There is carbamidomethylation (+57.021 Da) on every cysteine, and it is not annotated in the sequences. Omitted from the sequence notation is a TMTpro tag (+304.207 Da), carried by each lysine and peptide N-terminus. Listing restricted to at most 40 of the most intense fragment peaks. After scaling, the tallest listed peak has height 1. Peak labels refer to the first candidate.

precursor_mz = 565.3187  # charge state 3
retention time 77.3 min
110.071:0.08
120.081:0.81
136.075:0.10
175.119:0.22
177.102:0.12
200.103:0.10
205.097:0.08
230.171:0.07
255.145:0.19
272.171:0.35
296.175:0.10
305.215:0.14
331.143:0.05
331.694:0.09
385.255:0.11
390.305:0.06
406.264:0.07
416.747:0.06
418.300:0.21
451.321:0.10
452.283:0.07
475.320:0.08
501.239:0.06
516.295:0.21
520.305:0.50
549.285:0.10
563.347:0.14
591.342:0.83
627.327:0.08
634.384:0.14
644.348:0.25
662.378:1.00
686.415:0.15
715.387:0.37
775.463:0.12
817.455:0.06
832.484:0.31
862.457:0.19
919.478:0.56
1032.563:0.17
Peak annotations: 175.119 is y1; 272.171 is y2; 385.255 is y3; 516.295 is y4; 644.348 is y5; 715.387 is y6; 862.457 is y7; 919.478 is y8; 1032.563 is y9; 406.264 is b1; 520.305 is b2; 591.342 is b3; 662.378 is b4; 775.463 is b5; 832.484 is b6; 255.145 is y2-17; 627.327 is y5-17; 563.347 is a3; 634.384 is a4; 177.102 is int(GF-28); 200.103 is int(AQ); 205.097 is int(GF); 331.143 is int(AQM); 120.081 is Imm-F; 305.215 is cleaved tag
Proposed sequence: TNAALGFAQMLPR
Probability correct: 0.99
Mods: only the fixed ones
Elemental formula: C69[13C]7H125N19[15N]2O20S
Precursor mass error: +2.2 ppm
Cleavages seen: 12 of 12
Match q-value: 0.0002
Source protein: Mitochondrial inner membrane m-AAA protease component paraplegin (SPG7, Q9UQ90)
Residues: 600-612
Organism: Homo sapiens
Observed mass: 1692.934 Da
Residues whose order the peaks leave open: none

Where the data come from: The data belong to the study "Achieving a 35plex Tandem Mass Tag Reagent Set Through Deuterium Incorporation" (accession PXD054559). Species sampled: Homo sapiens. Conditions of this sample: material: cells. The peptides result from digestion with trypsin. MS/MS fragmentation: HCD.